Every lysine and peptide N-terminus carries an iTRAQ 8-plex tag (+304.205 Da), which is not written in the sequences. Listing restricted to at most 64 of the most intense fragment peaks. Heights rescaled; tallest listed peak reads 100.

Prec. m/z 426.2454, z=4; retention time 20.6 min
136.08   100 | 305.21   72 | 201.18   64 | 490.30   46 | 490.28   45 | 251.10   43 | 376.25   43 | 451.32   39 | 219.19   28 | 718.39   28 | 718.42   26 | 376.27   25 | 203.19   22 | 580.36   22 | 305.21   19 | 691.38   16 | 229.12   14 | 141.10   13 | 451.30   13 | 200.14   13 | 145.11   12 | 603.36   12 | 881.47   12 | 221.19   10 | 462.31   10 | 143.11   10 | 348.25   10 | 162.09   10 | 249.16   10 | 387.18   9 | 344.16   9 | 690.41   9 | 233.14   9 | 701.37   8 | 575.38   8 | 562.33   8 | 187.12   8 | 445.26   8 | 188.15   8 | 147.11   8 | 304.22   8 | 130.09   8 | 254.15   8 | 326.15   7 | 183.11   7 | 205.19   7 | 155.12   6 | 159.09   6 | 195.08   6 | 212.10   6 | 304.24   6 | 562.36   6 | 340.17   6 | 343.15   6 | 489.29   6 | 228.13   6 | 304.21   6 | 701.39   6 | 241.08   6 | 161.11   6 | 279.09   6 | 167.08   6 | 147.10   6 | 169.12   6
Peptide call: ANIDYLQEK
Estimated confidence: confident, 99%
Not ruled out: none
PTMs: only the fixed ones; Chemical formula: C62[13C]14H124N18[15N]2O23; Error: -2.0 ppm; Share of listed intensity explained: 43%; Bonds covered: 7 of 8; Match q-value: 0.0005; From protein: 3-hydroxy-3-methylglutaryl coenzyme A reductase (TEU_07265, A0A097QUI7); Precursor neutral mass: 1700.952 Da; Residues whose order the peaks leave open: L6-Q7
Marked peaks:
136.08   100 (immonium Y) | 305.21   72 (cleaved tag) | 201.18   64 (n/a) | 490.30   46 (b2) | 490.28   45 (n/a) | 251.10   43 (n/a) | 376.25   43 (b1) | 451.32   39 (y1) | 219.19   28 (n/a) | 718.39   28 (b4) | 718.42   26 (n/a) | 376.27   25 (n/a) | 203.19   22 (n/a) | 580.36   22 (y2) | 305.21   19 (n/a) | 691.38   16 (y3-NH3) | 229.12   14 (n/a) | 141.10   13 (n/a) | 451.30   13 (n/a) | 200.14   13 (n/a) | 145.11   12 (n/a) | 603.36   12 (b3) | 881.47   12 (b5) | 221.19   10 (n/a) | 462.31   10 (a2) | 143.11   10 (n/a) | 348.25   10 (a1) | 162.09   10 (n/a) | 249.16   10 (n/a) | 387.18   9 (n/a) | 344.16   9 (n/a) | 690.41   9 (y3-H2O) | 233.14   9 (n/a) | 701.37   8 (b4-NH3) | 575.38   8 (a3) | 562.33   8 (n/a) | 187.12   8 (n/a) | 445.26   8 (n/a) | 188.15   8 (n/a) | 147.11   8 (n/a) | 304.22   8 (n/a) | 130.09   8 (n/a) | 254.15   8 (n/a) | 326.15   7 (n/a) | 183.11   7 (n/a) | 205.19   7 (n/a) | 155.12   6 (n/a) | 159.09   6 (n/a) | 195.08   6 (n/a) | 212.10   6 (n/a) | 304.24   6 (n/a) | 562.36   6 (y2-H2O) | 340.17   6 (n/a) | 343.15   6 (int NID) | 489.29   6 (n/a) | 228.13   6 (n/a) | 304.21   6 (n/a) | 701.39   6 (n/a) | 241.08   6 (n/a) | 161.11   6 (n/a) | 279.09   6 (n/a) | 167.08   6 (n/a) | 147.10   6 (n/a) | 169.12   6 (n/a)

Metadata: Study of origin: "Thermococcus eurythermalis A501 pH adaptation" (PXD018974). The sample under study is from Thermococcus eurythermalis. The proteome of the piezophilic hyperthermophilic archaeon Thermococcus eurythermalis A501 was profiled to study cross-stress adaptation. This dataset covers pH adaptation: cells grown at low pH (pH 4) or high pH (pH 9), compared with optimal conditions (85°C, pH 7, 2.3% NaCl), with four replicate cultures per condition quantified by 8-plex iTRAQ. The sample: strain: A501; material: cells; medium: Thermococcales rich medium; time: mid-exponential phase; mixed conditions: pH 4, pH 7 (control), pH 9; genome: CP008887-CP008888. Proteins were cut into peptides with trypsin. The instrument was TripleTOF 5600.